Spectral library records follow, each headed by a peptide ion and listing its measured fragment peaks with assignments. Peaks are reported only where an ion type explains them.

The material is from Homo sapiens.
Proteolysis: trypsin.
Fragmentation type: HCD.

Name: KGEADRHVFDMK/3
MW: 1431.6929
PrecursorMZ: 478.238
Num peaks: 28
101.108 61 a1+
104.053 233 imm(M)
110.072 120 imm(H)
120.081 98 imm(F)
129.102 992 y1-H2O+
130.086 459 y1-NH3+
147.113 662 y1+
159.076 232 internal GE-CO
169.097 60 b2-NH3+
187.071 62 internal GE
260.142 120 y2-H2O+
278.153 999 y2+
380.180 56 y6-NH3++
389.185 136 b7-NH3++
393.180 96 y3+
397.698 89 b7++
438.720 117 b8-NH3++
447.233 111 b8++
472.562 77 precursor-NH3+++
501.234 55 b5+
520.768 60 b9++
540.247 90 y4+
559.773 52 y9++
569.768 365 b10-NH3++
578.280 602 b10++
643.802 89 b11++
652.806 459 y11++
777.362 92 b7-NH3+
Match probability: 99%

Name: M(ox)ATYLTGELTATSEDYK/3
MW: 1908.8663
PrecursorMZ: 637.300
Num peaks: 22
129.104 403 y1-H2O+
130.088 182 y1-NH3+
136.078 483 imm(Y)
147.115 255 y1+
155.083 297 b2-CH4SO+
191.087 308 a2+
219.082 455 b2+
288.122 88 internal TGE
302.120 176 b3-H2O+
310.180 999 y2+
320.131 101 b3+
425.210 150 y3+
554.254 91 y4+
641.284 462 y5+
679.324 187 b6-H2O+
736.346 79 b7-H2O+
742.332 674 y6+
754.347 77 b7+
813.371 473 y7+
865.385 263 b8-H2O+
914.416 352 y8+
1009.493 77 y9-H2O+
Match probability: 99%

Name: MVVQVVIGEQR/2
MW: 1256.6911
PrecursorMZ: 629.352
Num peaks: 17
175.119 124 y1+
199.143 90 internal VV
200.140 173 internal VQ-CO
203.122 617 a2+
228.134 595 internal VQ
231.116 799 b2+
303.179 119 y2+
327.203 208 internal VVQ
330.187 135 b3+
489.242 696 y4+
557.314 392 b5+
602.328 587 y5+
656.376 143 b6+
701.392 999 y6+
800.462 633 y7+
928.524 441 y8+
1027.580 191 y9+
Match probability: 99%

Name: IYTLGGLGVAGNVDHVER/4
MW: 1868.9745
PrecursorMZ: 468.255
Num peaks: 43
129.104 207 internal GV-CO
136.077 87 imm(Y)
143.119 36 internal LG-CO
157.099 84 internal GV
171.115 30 internal LG
172.073 32 internal GN
175.121 70 y1+
187.146 107 internal TL-CO
215.141 32 internal TL
228.137 48 internal LGG
243.111 67 internal AGN
249.162 121 a2+
270.651 24 y4++
277.156 50 b2+
285.159 21 internal GGLG
304.165 53 y2+
328.165 25 y5++
332.837 37 y9+++
341.222 22 internal LGGL
342.181 23 internal VAGN
360.194 32 b3-H2O+
377.700 41 y6++
403.235 48 y3+
434.722 78 y7++
454.721 37 y8-NH3++
463.233 438 y8++
489.748 34 y9-H2O++
490.241 73 y9-NH3++
498.752 999 y9++
540.295 110 y4+
548.287 91 y10++
568.285 35 y11-NH3++
576.798 301 y11++
587.325 118 b6-H2O+
605.337 101 b6+
655.322 173 y5+
690.363 303 y14++
747.445 29 a8+
754.391 50 y6+
757.433 101 b8-H2O+
775.444 70 b8+
925.459 52 y8+
996.497 52 y9+
Match probability: 99%

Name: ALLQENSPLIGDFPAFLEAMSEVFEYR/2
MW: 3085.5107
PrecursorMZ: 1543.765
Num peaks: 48
101.071 122 imm(Q)
120.081 176 imm(F)
157.133 151 a2+
175.119 526 y1+
183.149 120 internal PL-CO
185.128 448 b2+
211.144 187 internal PL
242.150 551 internal LQ
258.108 279 internal QE
298.212 290 b3+
338.182 826 y2+
371.192 233 internal LQE
372.151 209 internal QEN
426.271 250 b4+
459.183 172 internal QENS
467.225 433 y3+
485.235 123 internal LQEN
496.276 202 internal PLIGD
555.313 409 b5+
614.293 819 y4+
643.344 123 internal PLIGDF
652.329 119 b6-NH3+
669.356 211 b6+
713.361 500 y5+
738.377 212 b7-H2O+
739.359 379 b7-NH3+
756.388 901 b7+
836.411 118 b8-NH3+
842.404 260 y6+
853.441 125 b8+
929.436 762 y7+
948.512 143 b9-H2O+
949.497 299 b9-NH3+
966.525 438 b9+
1060.477 451 y8+
1061.598 139 b10-H2O+
1062.583 304 b10-NH3+
1079.609 470 b10+
1131.514 658 y9+
1166.071 146 y20++
1260.556 529 y10+
1373.640 417 y11+
1520.708 261 y12+
1688.798 999 y14+
1835.868 399 y15+
2007.918 834 y17+
2121.003 132 y18+
2331.143 204 y20+
Match probability: 99%